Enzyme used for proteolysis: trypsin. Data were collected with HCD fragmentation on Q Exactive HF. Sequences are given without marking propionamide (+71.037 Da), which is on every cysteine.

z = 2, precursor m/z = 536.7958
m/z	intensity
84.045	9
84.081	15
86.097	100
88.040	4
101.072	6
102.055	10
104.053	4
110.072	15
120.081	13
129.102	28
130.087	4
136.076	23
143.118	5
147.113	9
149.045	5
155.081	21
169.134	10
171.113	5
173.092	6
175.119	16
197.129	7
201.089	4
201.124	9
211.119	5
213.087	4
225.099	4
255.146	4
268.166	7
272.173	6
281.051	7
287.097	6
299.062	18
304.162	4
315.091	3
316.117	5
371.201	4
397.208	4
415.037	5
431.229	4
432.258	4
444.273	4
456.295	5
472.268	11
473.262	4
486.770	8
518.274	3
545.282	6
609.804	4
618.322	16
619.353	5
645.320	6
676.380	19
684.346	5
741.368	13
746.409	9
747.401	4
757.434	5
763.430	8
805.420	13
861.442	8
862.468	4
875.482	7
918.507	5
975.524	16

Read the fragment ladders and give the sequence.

The precursor at m/z 536.7958 with charge 2+ has a neutral mass of 1071.577 Da.

Start at 19.018 (water plus a proton) and follow the y series from the C-terminus:
y1 175.119: +156.101 = R
y2 272.173: +97.054 = P
y4 456.295: +184.122 = a gap that may be A + L/I (this step gives no order)
y5 619.353: +163.058 = Y
y6 676.380: +57.027 = G
y7 805.420: +129.040 = E
y8 918.507: +113.087 = L/I
y9 975.524: +57.017 = G
Taking the last y ion from MH+ leaves 97.06 = P

Here is the b series, read from the N-terminus and starting from a proton (1.007):
b2 155.081: +154.074 = a gap that may be G + P (this step gives no order)
b3 268.166: +113.085 = L/I
b4 397.208: +129.042 = E

Result: PGLEGY[gap 184.122]PR, incomplete where a mass is shown. Mass does not tell L from I, so L stands for either.

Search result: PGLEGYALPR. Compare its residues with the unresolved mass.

The gap of 184.122 is AL, calculated 184.121.
Calculated mass 1071.571 Da; observed 1071.577 Da.

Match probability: 99%
Identified fragments: imm(L/I) = 86.10, imm(Y) = 136.08, b2 = 155.08, y6 = 676.38, y1 = 175.12, y9 = 975.52, y7 = 805.42, imm(E) = 102.06, imm(E-H2O) = 84.05, b3 = 268.17, y2 = 272.17, y5 = 619.35, y8 = 918.51, y4 = 456.30, y2-NH3 = 255.15, b4 = 397.21